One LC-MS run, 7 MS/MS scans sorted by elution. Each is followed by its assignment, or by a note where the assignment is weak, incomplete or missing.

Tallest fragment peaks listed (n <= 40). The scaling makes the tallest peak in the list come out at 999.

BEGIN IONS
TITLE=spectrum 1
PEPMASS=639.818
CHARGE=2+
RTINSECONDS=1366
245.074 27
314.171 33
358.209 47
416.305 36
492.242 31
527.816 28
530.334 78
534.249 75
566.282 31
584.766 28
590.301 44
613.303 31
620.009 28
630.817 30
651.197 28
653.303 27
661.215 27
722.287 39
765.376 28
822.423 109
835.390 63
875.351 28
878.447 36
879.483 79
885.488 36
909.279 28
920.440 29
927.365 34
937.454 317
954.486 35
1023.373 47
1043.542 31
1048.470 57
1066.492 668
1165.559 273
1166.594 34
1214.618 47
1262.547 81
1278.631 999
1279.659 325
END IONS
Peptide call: LVEDM(+31.99)ENKIR
Est. probability: 0.90
Alternatives: none close
Formula: C52H91N15O20S
From protein: F-actin-capping protein subunit beta (CAPZB, P47756)
Location: 216-225
Order taken from the database: M5-E6, K8-R10
Assigned peaks:
- 1066.492: y8
- 937.454: y7
- 1165.559: y9
- 822.423: y6
- 530.334: y4
- 1048.470: y8-H2O
- 416.305: y3
- 630.817: prec-H2O^2
- 920.440: y7-NH3

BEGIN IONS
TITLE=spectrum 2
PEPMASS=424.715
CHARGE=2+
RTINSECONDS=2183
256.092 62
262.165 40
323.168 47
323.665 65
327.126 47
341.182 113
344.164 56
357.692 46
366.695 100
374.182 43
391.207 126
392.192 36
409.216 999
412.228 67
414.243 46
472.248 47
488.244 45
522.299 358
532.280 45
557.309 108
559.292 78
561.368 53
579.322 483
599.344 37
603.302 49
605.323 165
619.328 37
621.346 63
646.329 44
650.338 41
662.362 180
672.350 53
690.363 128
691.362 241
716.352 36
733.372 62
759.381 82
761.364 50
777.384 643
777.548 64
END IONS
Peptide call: ADT(-18.01)GLFSR
Est. probability: 0.85
Alternatives: none close
Formula: C37H57N11O12
From protein: Tripartite motif-containing protein 29 (TRIM29, Q14134)
Location: 156-163
Order taken from the database: F6-R8
Assigned peaks:
- 409.216: y3
- 777.384: y7
- 579.322: y5
- 522.299: y4
- 662.362: y6
- 391.207: y3-H2O
- 759.381: y7-H2O
- 256.092: int DT(-18.01)G
- 327.126: b4
- 323.168: y6-NH3^2
- 392.192: y3-NH3

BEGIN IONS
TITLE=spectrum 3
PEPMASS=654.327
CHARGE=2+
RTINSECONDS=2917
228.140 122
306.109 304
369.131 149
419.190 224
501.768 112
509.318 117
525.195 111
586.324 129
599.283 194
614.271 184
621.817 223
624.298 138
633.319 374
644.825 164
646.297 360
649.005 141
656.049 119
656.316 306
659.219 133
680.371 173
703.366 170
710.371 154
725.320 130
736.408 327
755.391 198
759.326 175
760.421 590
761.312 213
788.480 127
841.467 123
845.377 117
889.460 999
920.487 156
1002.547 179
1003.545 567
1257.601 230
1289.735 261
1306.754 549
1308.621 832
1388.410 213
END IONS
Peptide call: SW(+31.99)IEQEGVTVK
Est. probability: 0.40
Alternatives: none close
Assigned peaks:
- 889.460: y8
- 760.421: y7
- 306.109: b2
- 419.190: b3
- 1002.547: y9
- 501.768: y9^2

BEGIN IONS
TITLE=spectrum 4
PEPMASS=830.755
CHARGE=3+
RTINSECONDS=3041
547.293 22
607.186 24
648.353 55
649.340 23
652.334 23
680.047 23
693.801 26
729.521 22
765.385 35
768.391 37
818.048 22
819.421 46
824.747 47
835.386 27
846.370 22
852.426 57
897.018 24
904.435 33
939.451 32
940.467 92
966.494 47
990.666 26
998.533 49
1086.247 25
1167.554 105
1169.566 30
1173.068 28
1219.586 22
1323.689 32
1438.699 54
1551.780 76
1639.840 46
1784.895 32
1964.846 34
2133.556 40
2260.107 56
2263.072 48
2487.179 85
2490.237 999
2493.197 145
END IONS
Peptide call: KTPVKEPNSENVDISSGGGVTGW(+3.99)K
Est. probability: 0.35
Alternatives: none close
Assigned peaks:
- 2490.237: prec
- 1167.554: y12
- 940.467: b19-NH3^2
- 1551.780: b14
- 852.426: y9
- 1438.699: b13
- 824.747: prec-H2O^3
- 765.385: y8
- 904.435: y18^2
- 1323.689: b12
- 939.451: y10
- 1173.068: y23-NH3^2
- 835.386: y9-NH3

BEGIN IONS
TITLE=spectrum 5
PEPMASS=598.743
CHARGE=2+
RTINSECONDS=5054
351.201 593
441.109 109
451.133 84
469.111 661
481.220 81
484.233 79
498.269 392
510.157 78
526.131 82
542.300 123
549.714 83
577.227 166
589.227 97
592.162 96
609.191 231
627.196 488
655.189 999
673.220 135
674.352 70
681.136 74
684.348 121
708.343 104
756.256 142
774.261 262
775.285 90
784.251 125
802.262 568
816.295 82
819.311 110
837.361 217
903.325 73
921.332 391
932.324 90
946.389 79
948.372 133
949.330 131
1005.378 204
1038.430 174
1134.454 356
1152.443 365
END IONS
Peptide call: DAEEWFFTK plus an aluminium ion in place of three protons (+23.958 Da), site not determined
Est. probability: 0.80
Alternatives: none close
Assigned peaks:
- 655.189: b5
- 469.111: b4
- 802.262: b6
- 627.196: a5
- 921.332: a7
- 949.330: b7
- 784.251: b6-H2O
- 542.300: y4
- 481.220: int WFF

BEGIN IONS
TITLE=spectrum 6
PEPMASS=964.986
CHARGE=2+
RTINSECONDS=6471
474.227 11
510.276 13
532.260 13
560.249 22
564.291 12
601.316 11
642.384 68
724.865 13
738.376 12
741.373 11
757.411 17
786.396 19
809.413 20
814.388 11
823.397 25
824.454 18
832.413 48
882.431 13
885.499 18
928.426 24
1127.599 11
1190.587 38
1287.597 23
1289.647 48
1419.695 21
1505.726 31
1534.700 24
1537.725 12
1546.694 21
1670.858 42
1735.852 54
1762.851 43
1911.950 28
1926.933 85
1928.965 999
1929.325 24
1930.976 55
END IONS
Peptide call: (-18.01)-EFPGFLENQKDPLAVDK
Est. probability: 0.40
Alternatives: none close
Assigned peaks:
- 1928.965: prec
- 642.384: y6
- 1670.858: y15
- 1287.597: b11
- 560.249: b5
- 885.499: y8
- 757.411: y7
- 1127.599: y10

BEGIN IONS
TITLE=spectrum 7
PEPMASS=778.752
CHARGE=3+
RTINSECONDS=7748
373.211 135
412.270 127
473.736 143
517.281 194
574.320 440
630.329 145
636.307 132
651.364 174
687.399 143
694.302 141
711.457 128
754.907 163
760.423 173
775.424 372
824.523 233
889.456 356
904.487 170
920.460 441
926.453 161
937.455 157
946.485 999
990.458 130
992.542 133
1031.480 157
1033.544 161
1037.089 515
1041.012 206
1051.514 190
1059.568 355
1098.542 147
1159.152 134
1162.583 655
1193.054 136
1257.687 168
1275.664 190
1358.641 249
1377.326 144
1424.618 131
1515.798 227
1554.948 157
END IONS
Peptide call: ILTSVDQYLELIGN(+0.98)SLPGTTAK
Est. probability: 0.60
Alternatives: none close
Assigned peaks:
- 946.485: y10
- 1162.583: b10
- 920.460: b8
- 574.320: y6
- 889.456: y9
- 1059.568: y11
- 1275.664: b11
- 651.364: y13^2
- 1257.687: b11-H2O
- 1033.544: b9
- 473.736: y10^2
- 687.399: y7

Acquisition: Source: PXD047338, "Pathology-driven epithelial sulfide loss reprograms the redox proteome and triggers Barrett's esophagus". Derived from Homo sapiens. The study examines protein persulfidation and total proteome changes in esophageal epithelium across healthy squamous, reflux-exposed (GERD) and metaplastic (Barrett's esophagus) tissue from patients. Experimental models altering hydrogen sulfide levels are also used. Recorded for this sample: material: esophageal biopsy. The protein sample was treated with trypsin for digestion. Mass spectrometer used: timsTOF Pro 2.